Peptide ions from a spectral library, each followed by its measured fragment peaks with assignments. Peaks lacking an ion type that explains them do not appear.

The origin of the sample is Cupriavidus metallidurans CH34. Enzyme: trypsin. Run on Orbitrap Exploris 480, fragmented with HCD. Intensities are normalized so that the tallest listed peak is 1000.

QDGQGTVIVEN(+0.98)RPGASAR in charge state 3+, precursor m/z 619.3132
175.118=228 <y1>
227.066=211 <b2-NH3>
244.091=205 <b2>
283.104=297 <b3-H2O>
301.114=208 <b3>
357.706=552 <y7++>
415.215=643 <y8++>
469.173=170 <b5-NH3>
479.738=349 <y9++>
529.276=325 <y10++>
558.300=484 <y6>
585.818=648 <y11++>
613.312=482 <p-H2O+++>
635.352=354 <y12++>
685.880=218 <y13++>
714.387=1000 <y7>
806.918=263 <y16++>
864.440=277 <y17++>
Confidence in the match: firm, 98%